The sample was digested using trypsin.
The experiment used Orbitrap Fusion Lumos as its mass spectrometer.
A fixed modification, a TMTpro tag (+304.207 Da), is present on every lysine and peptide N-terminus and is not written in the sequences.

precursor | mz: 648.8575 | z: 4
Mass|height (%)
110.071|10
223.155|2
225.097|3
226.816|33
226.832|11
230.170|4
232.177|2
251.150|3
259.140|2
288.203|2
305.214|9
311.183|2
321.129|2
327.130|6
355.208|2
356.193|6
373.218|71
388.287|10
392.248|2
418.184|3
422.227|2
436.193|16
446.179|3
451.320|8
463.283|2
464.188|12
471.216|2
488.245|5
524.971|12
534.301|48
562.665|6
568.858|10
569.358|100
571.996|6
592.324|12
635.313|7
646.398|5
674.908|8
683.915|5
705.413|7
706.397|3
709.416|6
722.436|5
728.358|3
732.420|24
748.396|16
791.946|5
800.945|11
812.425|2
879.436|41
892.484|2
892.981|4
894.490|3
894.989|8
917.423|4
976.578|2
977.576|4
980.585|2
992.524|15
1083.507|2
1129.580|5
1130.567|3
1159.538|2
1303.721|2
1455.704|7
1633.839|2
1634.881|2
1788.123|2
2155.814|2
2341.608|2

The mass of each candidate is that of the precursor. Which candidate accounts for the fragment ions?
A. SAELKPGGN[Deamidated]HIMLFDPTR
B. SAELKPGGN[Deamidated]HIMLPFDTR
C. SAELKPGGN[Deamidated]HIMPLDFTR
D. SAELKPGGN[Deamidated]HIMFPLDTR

Final answer: A, SAELKPGGN[Deamidated]HIMLFDPTR. Compare the matched b and y ions: 20 for A, 18 for B, 17 for C and 17 for D.

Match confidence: secure, 99%
Assigned peaks: y3 = 373.218, y4 = 488.245, y5 = 635.313, y6 = 748.396, y7 = 879.436, y8 = 992.524, y9 = 1129.580, y13 = 1455.704, y13^2+ = 728.358, b1 = 392.248, b2 = 463.283, b3 = 592.324, b4 = 705.413, b5^2+ = 569.358, b7^2+ = 646.398, b8^2+ = 674.908, b9^2+ = 732.420, b10^2+ = 800.945, b10^3+ = 534.301, b11^3+ = 571.996, y2-17 = 259.140, y3-18 = 355.208, y3-17 = 356.193, y4-17 = 471.216, b10-18^2+ = 791.946, int. HI-28 = 223.155, int. HI = 251.150, int. PGGN[Deamidated] = 327.130, int. PGGN[Deamidated]H = 464.188, imm. H = 110.071, tag ion = 305.214